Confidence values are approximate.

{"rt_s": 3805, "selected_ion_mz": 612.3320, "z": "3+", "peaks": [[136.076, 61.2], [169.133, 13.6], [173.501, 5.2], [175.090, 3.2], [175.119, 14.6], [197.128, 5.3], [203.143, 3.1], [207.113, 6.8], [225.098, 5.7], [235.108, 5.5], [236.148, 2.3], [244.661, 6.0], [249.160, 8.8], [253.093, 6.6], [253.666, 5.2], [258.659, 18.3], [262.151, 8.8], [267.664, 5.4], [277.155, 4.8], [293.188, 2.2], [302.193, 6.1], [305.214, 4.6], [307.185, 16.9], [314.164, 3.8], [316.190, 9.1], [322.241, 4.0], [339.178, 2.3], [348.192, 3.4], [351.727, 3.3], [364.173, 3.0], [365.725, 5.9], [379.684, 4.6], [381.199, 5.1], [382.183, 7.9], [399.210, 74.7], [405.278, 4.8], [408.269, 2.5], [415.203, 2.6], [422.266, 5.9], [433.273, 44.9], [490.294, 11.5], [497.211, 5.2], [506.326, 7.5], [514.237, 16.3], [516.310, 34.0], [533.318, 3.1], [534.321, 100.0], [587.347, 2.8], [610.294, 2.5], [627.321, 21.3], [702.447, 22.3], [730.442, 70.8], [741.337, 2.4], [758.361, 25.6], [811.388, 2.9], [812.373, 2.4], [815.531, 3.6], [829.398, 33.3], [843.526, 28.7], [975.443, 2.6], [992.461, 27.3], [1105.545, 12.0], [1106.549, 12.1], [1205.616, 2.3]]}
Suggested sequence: [+304.2071]-QTPVLYAMLDHSR - 0.99
Modified residues: a TMTpro tag on the N-terminus
Precursor mass error: +0.5 ppm
Intensity explained: 85%
Backbone bonds with an ion: 11 of 12
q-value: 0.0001
From protein: Myelin protein P0 (Mpz, P06907)
Protein positions: 215-227
Taxon: Rattus norvegicus
Order not fixed by the main ion series: P3-V4
Assignments: 175.12: y1, 262.15: y2, 399.21: y3, 514.24: y4, 627.32: y5, 314.16: y5^2, 758.36: y6, 379.68: y6^2, 829.40: y7, 415.20: y7^2, 992.46: y8, 1105.55: y9, 433.27: b1, 534.32: b2, 730.44: b4, 843.53: b5, 381.20: y3-18, 382.18: y3-17, 497.21: y4-17, 610.29: y5-17, 741.34: y6-17, 811.39: y7-18, 812.37: y7-17, 975.44: y8-17, 516.31: b2-18, 405.28: a1, 506.33: a2, 702.45: a4, 815.53: a5, 169.13: int. PV-28, 197.13: int. PV, 207.11: int. YA-28, 225.10: int. HS, 235.11: int. YA, 249.16: int. LY-28, 253.09: int. DH, 277.16: int. LY, 348.19: int. LYA, 136.08: imm Y, 305.21: cleaved tag, 1106.55: y9+i

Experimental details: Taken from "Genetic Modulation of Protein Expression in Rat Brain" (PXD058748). Sampled organism(s): Rattus norvegicus. Sample details: material: whole brain. The peptides come from proteins digested with trypsin. Fragment spectra were generated by HCD and measured on Orbitrap Fusion.